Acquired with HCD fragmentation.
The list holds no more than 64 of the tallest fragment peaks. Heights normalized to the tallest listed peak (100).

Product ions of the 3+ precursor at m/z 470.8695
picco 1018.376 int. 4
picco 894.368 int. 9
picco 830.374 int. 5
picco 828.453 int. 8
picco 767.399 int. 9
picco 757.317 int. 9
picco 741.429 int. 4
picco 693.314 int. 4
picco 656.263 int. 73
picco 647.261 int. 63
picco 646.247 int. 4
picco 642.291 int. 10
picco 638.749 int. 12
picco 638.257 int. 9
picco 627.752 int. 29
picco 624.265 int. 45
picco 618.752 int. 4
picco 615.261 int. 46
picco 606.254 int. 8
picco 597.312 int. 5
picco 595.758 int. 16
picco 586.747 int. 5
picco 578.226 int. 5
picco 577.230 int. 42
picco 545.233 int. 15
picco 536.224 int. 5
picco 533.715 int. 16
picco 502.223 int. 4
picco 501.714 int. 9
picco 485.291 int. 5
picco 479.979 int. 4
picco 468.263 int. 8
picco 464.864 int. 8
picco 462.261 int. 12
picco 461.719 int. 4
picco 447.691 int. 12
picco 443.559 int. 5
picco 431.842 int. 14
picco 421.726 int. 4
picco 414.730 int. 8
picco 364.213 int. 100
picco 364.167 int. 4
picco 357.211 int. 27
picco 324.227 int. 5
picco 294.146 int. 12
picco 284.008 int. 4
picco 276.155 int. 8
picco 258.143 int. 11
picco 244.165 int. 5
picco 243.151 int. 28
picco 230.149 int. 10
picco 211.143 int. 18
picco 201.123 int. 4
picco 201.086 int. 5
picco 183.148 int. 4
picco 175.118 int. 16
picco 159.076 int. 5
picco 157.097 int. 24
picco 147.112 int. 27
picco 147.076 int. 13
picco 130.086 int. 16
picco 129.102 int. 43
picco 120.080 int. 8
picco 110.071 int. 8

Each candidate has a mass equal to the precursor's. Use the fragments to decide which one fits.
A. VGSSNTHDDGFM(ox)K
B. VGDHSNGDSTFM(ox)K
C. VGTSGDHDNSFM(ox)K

Answer: C
Count of matched b and y ions: 5 for A, 6 for B and 12 for C.

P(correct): 0.99
Fragment ions: 147.112 y_1; 294.146 y_2; 642.291 y_5; 757.317 y_6; 894.368 y_7; 447.691 y_7²⁺; 533.715 y_9²⁺; 577.230 y_10²⁺; 627.752 y_11²⁺; 656.263 y_12²⁺; 157.097 b_2; 258.143 b_3; 130.086 y_1-NH3; 693.314 y_6-CH4SO; 830.374 y_7-CH4SO; 501.714 y_9-CH4SO²⁺; 545.233 y_10-CH4SO²⁺; 595.758 y_11-CH4SO²⁺; 618.752 y_11-H2O²⁺; 624.265 y_12-CH4SO²⁺; 647.261 y_12-H2O²⁺; 129.102 a_2; 230.149 a_3; 464.864 precursor-H2O³⁺; 159.076 internal-GT; 110.071 immonium H; 120.080 immonium F